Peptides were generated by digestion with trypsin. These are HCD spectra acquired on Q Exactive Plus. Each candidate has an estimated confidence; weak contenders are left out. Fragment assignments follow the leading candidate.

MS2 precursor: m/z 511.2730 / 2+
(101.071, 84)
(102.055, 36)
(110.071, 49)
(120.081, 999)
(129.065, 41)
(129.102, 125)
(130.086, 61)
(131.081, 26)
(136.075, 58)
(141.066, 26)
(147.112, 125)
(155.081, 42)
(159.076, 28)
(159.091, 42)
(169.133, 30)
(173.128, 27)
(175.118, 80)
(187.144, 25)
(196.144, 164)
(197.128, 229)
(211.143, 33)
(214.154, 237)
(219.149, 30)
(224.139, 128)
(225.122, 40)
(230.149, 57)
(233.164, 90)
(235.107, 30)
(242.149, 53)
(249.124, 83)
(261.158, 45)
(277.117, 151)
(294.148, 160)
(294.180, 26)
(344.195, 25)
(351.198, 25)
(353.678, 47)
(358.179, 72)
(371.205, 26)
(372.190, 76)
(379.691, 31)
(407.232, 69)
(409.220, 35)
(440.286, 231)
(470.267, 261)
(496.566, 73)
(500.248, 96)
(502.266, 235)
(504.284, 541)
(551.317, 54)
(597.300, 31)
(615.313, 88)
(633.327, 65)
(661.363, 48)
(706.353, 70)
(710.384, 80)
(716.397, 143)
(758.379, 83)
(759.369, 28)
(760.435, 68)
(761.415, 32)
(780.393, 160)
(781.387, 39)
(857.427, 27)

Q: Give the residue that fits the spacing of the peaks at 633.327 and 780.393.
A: The peaks are 147.066 apart, matching phenylalanine (F) with residue mass 147.068.

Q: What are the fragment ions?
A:
* 147.112 = y1 +K
* 294.148 = y2 +M[Oxidation]
* 407.232 = y3 +L
* 504.284 = y4 +P
* 633.327 = y5 +E
* 780.393 = y6 +F
* 242.149 = b2 +QL
* 615.313 = b5 +FEP
* 129.102 = y1-H2O
* 130.086 = y1-NH3
* 230.149 = y2-CH4SO
* 277.117 = y2-NH3
* 440.286 = y4-CH4SO
* 716.397 = y6-CH4SO
* 224.139 = b2-H2O
* 225.122 = b2-NH3
* 371.205 = b3-H2O
* 372.190 = b3-NH3
* 500.248 = b4-H2O
* 597.300 = b5-H2O
* 710.384 = b6-H2O
* 857.427 = b7-H2O
* 101.071 = a1
* 214.154 = a2
* 502.266 = prec-H2O++
* 211.143 = int(PL)
* 233.164 = int(LF-CO)
* 261.158 = int(LF)
* 358.179 = int(PLM[Oxidation])
* 102.055 = imm E
* 120.081 = imm F

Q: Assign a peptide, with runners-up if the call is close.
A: QLFEPLM[Oxidation]K [secure]

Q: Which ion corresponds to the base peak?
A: At m/z 120.081 the ion is imm F, which denotes the immonium ion of phenylalanine.